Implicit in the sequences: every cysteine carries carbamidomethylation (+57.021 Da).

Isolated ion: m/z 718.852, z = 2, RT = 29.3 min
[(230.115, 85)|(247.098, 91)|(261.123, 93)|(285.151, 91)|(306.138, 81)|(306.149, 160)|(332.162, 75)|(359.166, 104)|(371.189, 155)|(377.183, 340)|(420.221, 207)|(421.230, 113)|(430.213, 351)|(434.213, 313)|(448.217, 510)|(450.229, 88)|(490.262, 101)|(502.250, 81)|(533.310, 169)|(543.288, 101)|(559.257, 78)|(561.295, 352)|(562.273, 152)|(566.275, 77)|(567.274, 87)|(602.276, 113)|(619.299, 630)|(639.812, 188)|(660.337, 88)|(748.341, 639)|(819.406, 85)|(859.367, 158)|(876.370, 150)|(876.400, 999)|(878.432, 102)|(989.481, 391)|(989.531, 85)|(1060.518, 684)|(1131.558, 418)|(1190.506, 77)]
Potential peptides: {"SAFAALQEGQMQR": "very high, 99%"}
Theoretical neutral mass: 1435.6878 Da | Cleavages seen: 9 of 12 | Organism: Brucella abortus | Measured neutral mass: 1435.689 Da | Order not fixed by the main ion series: S1-A2, M11-R13
Assignments: 434.213: y3; 562.273: y4; 619.299: y5; 748.341: y6; 876.400: y7; 989.481: y8; 1060.518: y9; 1131.558: y10; 566.275: y10^2+; 639.812: y11^2+; 306.149: b3; 377.183: b4; 448.217: b5; 561.295: b6; 602.276: y5-NH3; 859.367: y7-NH3; 359.166: b4-H2O; 430.213: b5-H2O; 543.288: b6-H2O; 420.221: a5; 533.310: a6; 371.189: int(LQE)

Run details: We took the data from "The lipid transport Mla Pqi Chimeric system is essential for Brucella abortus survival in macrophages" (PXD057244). The sample is from Brucella abortus. Experimental condition: material: cell lysate; extract: Strep-tag affinity pull-down of MpcA (MagStrep XT beads). Proteins were proteolysed with trypsin. Instrument: timsTOF Pro.